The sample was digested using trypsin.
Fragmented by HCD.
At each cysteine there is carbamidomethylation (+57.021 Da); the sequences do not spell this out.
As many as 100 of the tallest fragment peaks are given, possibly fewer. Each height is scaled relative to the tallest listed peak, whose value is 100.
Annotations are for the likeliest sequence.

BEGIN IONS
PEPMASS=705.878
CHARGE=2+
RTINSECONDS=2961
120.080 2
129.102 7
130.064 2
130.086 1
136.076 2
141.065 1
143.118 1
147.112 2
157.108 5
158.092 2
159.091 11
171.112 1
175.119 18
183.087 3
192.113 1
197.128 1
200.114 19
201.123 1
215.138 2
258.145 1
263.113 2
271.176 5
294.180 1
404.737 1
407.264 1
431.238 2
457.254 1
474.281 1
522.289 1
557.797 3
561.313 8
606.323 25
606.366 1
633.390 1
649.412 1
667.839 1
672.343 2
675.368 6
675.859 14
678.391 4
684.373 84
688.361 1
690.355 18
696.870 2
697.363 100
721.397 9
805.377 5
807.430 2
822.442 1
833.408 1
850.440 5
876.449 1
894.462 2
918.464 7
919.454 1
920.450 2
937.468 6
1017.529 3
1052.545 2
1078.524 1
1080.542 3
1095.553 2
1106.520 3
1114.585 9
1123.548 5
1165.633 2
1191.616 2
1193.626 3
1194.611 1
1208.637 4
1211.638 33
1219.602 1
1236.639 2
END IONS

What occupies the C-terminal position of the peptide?
Arginine, i.e. R.

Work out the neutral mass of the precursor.
Multiplying (m/z − 1.00728) by 2 gives a neutral mass of 1409.741 Da.

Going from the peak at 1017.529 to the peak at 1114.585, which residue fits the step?
The residue matching the gap of 97.056 is proline (P), residue mass 97.053.

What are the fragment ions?
y1 +R = 175.119; y3 +WI = 474.281; y4 +S = 561.313; y5 +E = 690.355; y6 +D = 805.377; y7 +L = 918.464; y8 +V = 1017.529; y9 +P = 1114.585; y9++ = 557.797; y10 +P = 1211.638; y10++ = 606.323; b1 +(carb)-R = 200.114; b5 = 606.366; b6 +D = 721.397; b7 +E = 850.440; b8 +S = 937.468; b9 +W = 1123.548; b10 +I = 1236.639; y1-H2O = 157.108; y1-NH3 = 158.092; y2-NH3 = 271.176; y3-NH3 = 457.254; y5-H2O = 672.343; y10-H2O = 1193.626; y10-NH3 = 1194.611; b7-NH3 = 833.408; b8-H2O = 919.454; b8-NH3 = 920.450; b9-NH3 = 1106.520; b10-NH3 = 1219.602; a7 = 822.442; a9 = 1095.553; a10 = 1208.637; prec-H2O++ = 696.870; prec-NH3++ = 697.363; internal-PV = 197.128; internal-PPV = 294.180; internal-PPVL = 407.264; internal-PPVLD = 522.289; immonium W = 159.091

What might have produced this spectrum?
(carb)-RPPVLDESWIR
Estimated confidence: very strong, 99%
Not ruled out: -

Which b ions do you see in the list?
b1, b5, b6, b7, b8, b9 and b10.

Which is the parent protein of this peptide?
SUN domain-containing protein 1 (SUN1, O94901), residues 131 to 141.

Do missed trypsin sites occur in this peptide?
None present.